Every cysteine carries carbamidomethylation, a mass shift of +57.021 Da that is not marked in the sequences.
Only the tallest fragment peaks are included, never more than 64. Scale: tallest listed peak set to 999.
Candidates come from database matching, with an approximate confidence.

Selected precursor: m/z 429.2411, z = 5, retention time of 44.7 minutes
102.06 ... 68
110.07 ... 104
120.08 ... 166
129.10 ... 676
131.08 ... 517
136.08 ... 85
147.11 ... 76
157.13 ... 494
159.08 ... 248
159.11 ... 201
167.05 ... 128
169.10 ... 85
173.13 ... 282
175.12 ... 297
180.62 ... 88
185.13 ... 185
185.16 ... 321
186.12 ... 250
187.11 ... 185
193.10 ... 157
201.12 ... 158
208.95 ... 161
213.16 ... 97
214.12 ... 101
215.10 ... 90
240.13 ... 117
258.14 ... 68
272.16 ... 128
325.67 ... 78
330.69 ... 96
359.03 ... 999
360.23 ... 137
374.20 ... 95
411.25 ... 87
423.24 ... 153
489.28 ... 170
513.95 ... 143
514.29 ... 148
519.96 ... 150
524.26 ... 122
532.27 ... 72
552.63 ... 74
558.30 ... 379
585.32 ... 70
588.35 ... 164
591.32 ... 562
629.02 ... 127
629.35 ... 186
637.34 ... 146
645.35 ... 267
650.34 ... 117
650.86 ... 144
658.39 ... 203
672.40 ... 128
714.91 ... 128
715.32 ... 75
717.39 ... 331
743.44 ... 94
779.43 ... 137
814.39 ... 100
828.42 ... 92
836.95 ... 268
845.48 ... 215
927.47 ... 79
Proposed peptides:
  VSAIVDEKENVIKEVEGKR - 99%
PTMs: none
Formula: C92H160N26O32
Intensity explained: 38%
Bond coverage: 13 of 18
Protein match: Coiled-coil domain-containing protein 146 (CCDC146, Q8IYE0)
Assigned peaks: y(15)+++ at 591.32, y(14)+++ at 558.30, y(6) at 717.39, y(1) at 175.12, y(14)++ at 836.95, y(7) at 845.48, a(2) at 159.11, y(16)+++ isotope at 629.35, b(2) at 187.11, y(4) at 489.28, y(5) at 588.35, y(7)++ at 423.24, y(13)+++ at 519.96, y(11)++ at 650.86, y(13)++ at 779.43, y(3) at 360.23, int. SAI at 272.16, y(12)++ at 714.91, y(16)+++ at 629.02, b(3)-H2O at 240.13, y(3)++ at 180.62, b(2)-H2O at 169.10, b(6) at 585.32, b(3) at 258.14, imm. E at 102.06

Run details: Taxonomy: Homo sapiens. Digestion: trypsin. The method of fragmentation was HCD.